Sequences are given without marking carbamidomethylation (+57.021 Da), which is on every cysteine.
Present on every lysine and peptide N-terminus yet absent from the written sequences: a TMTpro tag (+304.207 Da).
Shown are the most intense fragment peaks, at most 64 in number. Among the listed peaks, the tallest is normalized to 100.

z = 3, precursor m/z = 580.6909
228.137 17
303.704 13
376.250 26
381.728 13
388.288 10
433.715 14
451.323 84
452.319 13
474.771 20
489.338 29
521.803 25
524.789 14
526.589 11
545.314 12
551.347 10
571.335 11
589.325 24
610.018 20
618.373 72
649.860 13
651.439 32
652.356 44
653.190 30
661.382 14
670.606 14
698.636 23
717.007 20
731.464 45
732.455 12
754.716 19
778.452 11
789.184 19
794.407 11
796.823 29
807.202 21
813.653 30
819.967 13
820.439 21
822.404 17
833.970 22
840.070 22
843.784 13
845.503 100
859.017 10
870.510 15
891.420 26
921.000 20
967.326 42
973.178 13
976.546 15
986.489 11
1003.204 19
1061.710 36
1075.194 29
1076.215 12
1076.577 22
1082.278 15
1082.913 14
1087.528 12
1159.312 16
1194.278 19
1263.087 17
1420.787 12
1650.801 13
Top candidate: ALELNMLSLK (99%)
PTMs: only the fixed ones
Molecular formula: C66[13C]14H140N14[15N]4O21S
Share of listed intensity explained: 28%
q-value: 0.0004
Protein: Phosphoserine aminotransferase (PSAT1, Q9Y617)
Protein positions: 324-333
Organism: Homo sapiens
What each peak is:
451.323 → y1+
651.439 → y3+
376.250 → b1+
489.338 → b2+
618.373 → b3+
731.464 → b4+
845.503 → b5+
976.546 → b6+

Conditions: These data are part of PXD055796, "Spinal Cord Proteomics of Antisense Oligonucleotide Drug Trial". Sample species: Homo sapiens. Sample details: run type: fraction series; material: spinal cord tissue; extract: high-pH reversed-phase peptide fraction; fraction: 28. Proteolytic enzyme: trypsin. The peptide ions were fragmented by HCD; the mass spectrometer was Orbitrap Astral.